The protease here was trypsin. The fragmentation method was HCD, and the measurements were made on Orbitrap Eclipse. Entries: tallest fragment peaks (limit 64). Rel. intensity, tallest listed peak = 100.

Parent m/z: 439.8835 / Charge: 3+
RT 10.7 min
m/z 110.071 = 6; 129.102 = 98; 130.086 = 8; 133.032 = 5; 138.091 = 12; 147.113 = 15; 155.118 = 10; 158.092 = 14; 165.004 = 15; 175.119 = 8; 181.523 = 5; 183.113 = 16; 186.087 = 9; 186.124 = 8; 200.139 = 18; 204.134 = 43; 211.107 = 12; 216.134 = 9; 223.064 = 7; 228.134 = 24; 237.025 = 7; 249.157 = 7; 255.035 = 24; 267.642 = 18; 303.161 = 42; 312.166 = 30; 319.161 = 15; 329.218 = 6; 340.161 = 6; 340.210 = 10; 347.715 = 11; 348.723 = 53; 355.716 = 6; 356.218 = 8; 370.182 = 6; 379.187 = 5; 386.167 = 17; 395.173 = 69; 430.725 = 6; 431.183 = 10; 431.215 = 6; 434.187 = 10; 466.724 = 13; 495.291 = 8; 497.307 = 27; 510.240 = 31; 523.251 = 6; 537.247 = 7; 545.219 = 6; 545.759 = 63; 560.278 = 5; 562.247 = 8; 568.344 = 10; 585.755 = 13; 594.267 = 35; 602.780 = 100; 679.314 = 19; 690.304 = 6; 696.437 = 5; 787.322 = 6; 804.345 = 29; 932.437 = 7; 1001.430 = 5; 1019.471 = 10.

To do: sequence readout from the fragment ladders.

The neutral mass calculated from the precursor m/z 439.8835 and charge 3+ is 1316.629 Da.

Reading from the C-terminal end, the y series starts at water plus a proton (19.018):
y1 147.113: +128.095 = K
y2 204.134: +57.021 = G
y3 319.161: +115.027 = D
y4 434.187: +115.026 = D
y5 562.247: +128.060 = Q
y6 690.304: +128.057 = Q
y7 804.345: +114.041 = N
y8 932.437: +128.092 = K
y9 1019.471: +87.034 = S
The gap from the last y ion to the whole peptide (MH+) is 298.16, which corresponds to a gap, not read here

The steps fix [gap 298.16]SKNQQDDGK, where a mass stands for residues that they leave open.

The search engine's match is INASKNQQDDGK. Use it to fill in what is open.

- INA: calculated 298.164, observed 298.16
The whole peptide comes to 1316.632 Da, against 1316.629 measured.

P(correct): 99%
Identified fragments: 602.780 y11++ | 129.102 y1-H2O | 545.759 y10++ | 204.134 y2 | 594.267 y11-NH3++ | 510.240 y9++ | 804.345 y7 | 228.134 b2 | 200.139 a2 | 147.113 y1 | 319.161 y3 | 158.092 int NA-CO | 466.724 y8++ | 211.107 b2-NH3 | 434.187 y4 | 1019.471 y9 | 186.087 int NA | 216.134 int SK | 562.247 y5 | 130.086 y1-NH3 | 186.124 y2-H2O | 932.437 y8 | 537.247 y10-NH3++ | 690.304 y6 | 545.219 y5-NH3 | 787.322 y7-NH3